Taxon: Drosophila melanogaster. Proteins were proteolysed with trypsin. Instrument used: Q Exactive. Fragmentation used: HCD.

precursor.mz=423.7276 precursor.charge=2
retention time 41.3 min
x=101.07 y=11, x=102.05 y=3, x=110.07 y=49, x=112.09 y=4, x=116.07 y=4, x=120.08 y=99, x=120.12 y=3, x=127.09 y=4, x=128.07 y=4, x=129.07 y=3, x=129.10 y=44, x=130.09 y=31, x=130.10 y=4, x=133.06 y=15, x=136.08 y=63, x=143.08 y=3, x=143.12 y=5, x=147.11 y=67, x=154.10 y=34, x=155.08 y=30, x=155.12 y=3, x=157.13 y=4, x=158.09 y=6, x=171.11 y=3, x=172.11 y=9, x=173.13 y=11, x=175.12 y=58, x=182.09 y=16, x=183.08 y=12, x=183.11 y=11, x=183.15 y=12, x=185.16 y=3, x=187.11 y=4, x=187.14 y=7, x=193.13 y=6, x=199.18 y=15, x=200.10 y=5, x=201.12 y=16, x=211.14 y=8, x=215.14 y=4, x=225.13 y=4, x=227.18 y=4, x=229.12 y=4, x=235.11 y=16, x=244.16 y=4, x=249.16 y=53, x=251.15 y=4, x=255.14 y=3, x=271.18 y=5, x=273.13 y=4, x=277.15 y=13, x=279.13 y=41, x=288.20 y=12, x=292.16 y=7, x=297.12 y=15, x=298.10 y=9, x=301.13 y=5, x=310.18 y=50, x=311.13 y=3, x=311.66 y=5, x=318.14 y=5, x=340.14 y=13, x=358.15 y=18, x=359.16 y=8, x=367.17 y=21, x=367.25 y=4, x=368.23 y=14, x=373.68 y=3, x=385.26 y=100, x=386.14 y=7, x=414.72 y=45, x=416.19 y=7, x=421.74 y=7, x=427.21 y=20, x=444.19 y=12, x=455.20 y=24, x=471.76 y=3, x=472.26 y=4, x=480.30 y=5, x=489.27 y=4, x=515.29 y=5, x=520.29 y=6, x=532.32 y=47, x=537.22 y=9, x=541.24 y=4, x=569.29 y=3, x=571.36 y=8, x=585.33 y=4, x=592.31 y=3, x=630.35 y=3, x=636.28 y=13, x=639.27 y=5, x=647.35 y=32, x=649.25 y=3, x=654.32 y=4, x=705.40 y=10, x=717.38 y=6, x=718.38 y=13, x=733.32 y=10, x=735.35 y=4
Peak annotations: 101.07 -> a1; 112.09 -> imm(R-NH3); 120.08 -> imm(F); 158.09 -> y1-NH3; 172.11 -> a2; 175.12 -> y1; 182.09 -> b2-H2O; 183.08 -> b2-NH3; 200.10 -> b2; 271.18 -> y2-NH3; 288.20 -> y2; 297.12 -> b3-H2O; 298.10 -> b3-NH3; 367.25 -> y3-H2O; 368.23 -> y3-NH3; 385.26 -> y3; 414.72 -> parent-H2O^2+; 444.19 -> b4-H2O; 515.29 -> y4-NH3; 532.32 -> y4; 541.24 -> b5-H2O; 647.35 -> y5; 654.32 -> b6-H2O; 718.38 -> y6
First choice: QADFPLR
Probability: 0.99
PTMs: none; Chemical formula: C38H59N11O11; Monoisotopic mass: 845.4396 Da; Error: +1.3 ppm; Share of listed intensity explained: 37%; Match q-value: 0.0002; Protein match: IGF-II mRNA-binding protein, isoform L (Imp, M9NF14); Taxon: Drosophila melanogaster